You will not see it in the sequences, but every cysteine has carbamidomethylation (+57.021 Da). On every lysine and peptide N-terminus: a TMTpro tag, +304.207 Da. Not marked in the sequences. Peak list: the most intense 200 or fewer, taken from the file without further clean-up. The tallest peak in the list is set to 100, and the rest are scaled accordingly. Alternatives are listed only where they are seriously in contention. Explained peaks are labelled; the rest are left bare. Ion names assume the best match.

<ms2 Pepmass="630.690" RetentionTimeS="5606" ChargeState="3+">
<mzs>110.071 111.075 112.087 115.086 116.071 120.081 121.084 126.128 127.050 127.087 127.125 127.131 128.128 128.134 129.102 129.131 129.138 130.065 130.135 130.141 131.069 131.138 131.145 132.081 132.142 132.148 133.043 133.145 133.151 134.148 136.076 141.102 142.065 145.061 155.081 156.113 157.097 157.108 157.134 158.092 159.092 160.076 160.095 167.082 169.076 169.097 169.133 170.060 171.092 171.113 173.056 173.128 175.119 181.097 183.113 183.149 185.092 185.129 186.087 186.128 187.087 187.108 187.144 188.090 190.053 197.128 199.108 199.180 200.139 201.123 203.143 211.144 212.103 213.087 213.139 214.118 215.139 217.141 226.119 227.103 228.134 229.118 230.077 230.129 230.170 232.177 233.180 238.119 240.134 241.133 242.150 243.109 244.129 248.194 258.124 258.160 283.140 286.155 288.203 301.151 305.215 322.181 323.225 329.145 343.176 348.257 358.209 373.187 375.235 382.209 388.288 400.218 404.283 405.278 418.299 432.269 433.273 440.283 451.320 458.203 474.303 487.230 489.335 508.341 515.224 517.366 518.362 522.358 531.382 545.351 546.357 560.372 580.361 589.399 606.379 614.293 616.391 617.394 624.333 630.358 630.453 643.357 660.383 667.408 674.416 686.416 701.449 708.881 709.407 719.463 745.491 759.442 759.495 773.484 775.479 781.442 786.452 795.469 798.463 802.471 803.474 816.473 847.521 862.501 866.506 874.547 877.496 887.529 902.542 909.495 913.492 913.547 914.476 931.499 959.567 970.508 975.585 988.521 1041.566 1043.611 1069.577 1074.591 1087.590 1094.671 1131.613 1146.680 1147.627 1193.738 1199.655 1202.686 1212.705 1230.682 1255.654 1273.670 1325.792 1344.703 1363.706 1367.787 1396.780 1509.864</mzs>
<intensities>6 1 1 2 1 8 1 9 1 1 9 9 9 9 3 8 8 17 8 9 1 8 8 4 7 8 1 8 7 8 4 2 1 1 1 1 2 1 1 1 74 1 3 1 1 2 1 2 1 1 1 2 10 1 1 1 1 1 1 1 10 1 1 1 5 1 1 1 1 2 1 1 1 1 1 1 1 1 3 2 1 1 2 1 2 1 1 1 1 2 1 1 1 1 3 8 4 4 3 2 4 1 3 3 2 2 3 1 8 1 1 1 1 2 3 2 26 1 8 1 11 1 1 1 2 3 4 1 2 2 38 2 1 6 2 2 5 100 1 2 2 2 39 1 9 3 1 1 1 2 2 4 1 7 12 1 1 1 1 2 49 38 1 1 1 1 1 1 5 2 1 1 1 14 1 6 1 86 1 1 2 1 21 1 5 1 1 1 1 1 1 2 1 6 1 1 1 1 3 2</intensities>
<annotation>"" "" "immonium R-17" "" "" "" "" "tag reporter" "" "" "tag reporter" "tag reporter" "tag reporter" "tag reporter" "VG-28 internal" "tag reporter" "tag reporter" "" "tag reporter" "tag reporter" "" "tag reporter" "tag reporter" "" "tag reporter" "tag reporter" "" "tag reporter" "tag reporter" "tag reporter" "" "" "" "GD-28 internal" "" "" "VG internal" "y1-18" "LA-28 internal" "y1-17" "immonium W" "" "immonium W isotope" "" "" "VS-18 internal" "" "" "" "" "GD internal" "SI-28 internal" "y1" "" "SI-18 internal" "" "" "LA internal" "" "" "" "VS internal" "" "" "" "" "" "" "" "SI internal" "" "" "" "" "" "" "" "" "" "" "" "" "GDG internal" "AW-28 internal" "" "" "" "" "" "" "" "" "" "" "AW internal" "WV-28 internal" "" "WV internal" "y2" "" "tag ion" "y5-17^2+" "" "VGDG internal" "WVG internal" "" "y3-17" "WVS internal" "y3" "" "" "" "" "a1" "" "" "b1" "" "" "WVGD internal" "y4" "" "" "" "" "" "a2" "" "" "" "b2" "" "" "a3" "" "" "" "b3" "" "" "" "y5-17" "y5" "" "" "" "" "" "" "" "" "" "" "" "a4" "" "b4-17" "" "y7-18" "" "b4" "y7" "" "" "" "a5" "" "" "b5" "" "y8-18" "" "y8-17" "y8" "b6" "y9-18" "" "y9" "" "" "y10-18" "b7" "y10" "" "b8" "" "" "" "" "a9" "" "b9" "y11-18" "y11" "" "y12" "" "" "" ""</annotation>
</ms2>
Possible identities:
#1 QLAWVGDGVWVSIR (0.99)
Mods: only the fixed ones | Bond coverage: 13 of 13 | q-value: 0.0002

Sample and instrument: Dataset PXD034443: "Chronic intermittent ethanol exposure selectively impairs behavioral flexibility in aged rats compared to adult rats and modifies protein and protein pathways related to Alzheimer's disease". Source species: Rattus norvegicus. Conditions of this sample: material: hippocampus; time: young adult (8 weeks old at start); tmt mix: ethanol gavage and water gavage rats; fraction: 13. Proteins were cut into peptides with trypsin. Instrument used: Q Exactive HF.